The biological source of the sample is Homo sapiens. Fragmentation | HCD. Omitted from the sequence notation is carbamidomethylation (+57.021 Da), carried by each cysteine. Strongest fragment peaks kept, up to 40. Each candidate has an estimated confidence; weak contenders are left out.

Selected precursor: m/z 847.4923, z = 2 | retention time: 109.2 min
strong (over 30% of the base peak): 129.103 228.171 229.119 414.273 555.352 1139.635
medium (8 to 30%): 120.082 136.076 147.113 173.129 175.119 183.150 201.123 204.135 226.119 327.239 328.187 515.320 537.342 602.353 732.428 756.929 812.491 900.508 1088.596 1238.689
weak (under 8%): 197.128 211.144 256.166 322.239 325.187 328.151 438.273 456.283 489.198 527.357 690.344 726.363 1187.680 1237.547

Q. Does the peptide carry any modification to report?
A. None to report.

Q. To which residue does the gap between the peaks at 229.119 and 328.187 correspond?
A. The residue matching the gap of 99.068 is valine (V), residue mass 99.068.

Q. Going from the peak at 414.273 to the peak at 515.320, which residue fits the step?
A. The difference is 101.047, which corresponds to threonine (T), residue mass 101.048.

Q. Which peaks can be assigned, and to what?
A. 147.113 is y1; 204.135 is y2; 414.273 is y4; 515.320 is y5; 602.353 is y6; 812.491 is y8; 1139.635 is y11; 229.119 is b2; 328.187 is b3; 456.283 is b4; 555.352 is b5; 129.103 is y1-H2O; 438.273 is b4-H2O; 537.342 is b5-H2O; 201.123 is a2; 527.357 is a5; 183.150 is int PL-CO; 197.128 is int VP; 211.144 is int PL; 228.171 is int VK; 327.239 is int VKV; 328.151 is int PTE

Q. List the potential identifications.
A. VEVKVPTEPLSTPLGK
Match confidence: very strong

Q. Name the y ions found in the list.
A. y1, y2, y4, y5, y6, y8 and y11.

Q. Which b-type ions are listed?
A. b2, b3, b4 and b5.